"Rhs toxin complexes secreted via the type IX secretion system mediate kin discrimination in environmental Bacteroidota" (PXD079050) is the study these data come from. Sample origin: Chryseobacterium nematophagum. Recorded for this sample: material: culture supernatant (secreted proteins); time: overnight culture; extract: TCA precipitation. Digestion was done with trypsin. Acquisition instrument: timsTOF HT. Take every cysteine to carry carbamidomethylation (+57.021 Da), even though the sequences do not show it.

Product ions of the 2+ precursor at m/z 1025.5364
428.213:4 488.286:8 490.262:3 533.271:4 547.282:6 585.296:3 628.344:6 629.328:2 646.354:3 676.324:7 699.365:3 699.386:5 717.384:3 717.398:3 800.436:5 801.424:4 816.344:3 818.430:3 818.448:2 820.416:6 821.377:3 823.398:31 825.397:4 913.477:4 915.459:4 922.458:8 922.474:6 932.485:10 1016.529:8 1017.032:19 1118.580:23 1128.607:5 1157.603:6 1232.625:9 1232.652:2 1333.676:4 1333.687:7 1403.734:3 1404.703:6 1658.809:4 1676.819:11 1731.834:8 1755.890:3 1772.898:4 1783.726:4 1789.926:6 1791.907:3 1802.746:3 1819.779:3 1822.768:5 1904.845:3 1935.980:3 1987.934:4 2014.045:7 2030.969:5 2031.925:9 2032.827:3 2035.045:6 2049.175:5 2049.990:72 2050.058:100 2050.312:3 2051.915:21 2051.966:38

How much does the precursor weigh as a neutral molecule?
2049.058 Da, found by subtracting 1.00728 from the m/z and multiplying the difference by 2.

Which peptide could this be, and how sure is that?
IFINGTATNPVVFEGTQNK
How sure: 0.99

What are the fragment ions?
- 490.262: y4
- 547.282: y5
- 676.324: y6
- 823.398: y7
- 922.458: y8
- 1118.580: y10
- 1232.625: y11
- 1333.676: y12
- 1404.703: y13
- 1676.819: y16
- 488.286: b4
- 646.354: b6
- 717.398: b7
- 818.448: b8
- 932.485: b9
- 1128.607: b11
- 1789.926: b17
- 1658.809: y16-H2O
- 628.344: b6-H2O
- 629.328: b6-NH3
- 699.386: b7-H2O
- 800.436: b8-H2O
- 801.424: b8-NH3
- 915.459: b9-NH3
- 1772.898: b17-NH3
- 1016.529: prec-H2O++
- 1017.032: prec-NH3++
- 2050.058: prec

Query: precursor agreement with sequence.
We calculate m/z 1025.5338, so the error is +2.5 ppm.